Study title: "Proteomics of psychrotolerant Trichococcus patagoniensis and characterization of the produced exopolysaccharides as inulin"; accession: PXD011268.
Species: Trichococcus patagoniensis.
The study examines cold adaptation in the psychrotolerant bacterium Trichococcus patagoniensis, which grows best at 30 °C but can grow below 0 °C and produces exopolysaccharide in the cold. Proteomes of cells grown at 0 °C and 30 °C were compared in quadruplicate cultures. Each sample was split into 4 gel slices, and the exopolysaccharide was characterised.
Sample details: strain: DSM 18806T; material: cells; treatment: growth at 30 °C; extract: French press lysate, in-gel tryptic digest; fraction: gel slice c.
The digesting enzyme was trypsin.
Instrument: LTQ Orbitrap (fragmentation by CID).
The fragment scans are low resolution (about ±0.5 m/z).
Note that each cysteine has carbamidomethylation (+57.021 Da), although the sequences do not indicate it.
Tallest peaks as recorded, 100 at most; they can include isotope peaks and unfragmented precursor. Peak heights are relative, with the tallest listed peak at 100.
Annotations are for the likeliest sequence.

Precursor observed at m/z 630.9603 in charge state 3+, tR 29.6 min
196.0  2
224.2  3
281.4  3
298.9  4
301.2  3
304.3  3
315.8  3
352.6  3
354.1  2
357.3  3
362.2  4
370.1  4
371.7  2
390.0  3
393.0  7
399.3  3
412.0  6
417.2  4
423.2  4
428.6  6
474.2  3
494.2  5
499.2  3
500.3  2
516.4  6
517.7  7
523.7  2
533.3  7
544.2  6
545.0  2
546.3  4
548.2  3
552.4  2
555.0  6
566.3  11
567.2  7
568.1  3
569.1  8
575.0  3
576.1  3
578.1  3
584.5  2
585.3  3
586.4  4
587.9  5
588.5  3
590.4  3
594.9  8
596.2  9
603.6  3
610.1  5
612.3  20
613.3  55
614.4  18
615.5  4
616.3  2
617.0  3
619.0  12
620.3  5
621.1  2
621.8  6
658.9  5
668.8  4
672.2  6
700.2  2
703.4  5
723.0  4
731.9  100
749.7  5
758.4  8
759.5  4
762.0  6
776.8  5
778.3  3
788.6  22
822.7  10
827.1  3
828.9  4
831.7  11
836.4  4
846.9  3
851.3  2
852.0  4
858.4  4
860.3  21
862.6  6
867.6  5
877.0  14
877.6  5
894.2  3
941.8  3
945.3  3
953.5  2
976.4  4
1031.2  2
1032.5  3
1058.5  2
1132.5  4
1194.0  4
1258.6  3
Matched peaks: 1132.5 -> y9, 731.9 -> y13++, 788.6 -> y14++ +L, 831.7 -> y15++ +S, 860.3 -> y16++ +G, 1032.5 -> b12
Top hit: NGGSLGESGSVSYMFDRK
Estimated confidence: 99%
Other contenders: none found
Monoisotopic mass: 1889.8578 Da
Bonds covered: 6 of 17
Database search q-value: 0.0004
Protein match: Probable transcriptional regulatory protein C8U37_109109 (C8U37_109109, A0A2T5IKK8)
Location: 120-137
Organism: Trichococcus patagoniensis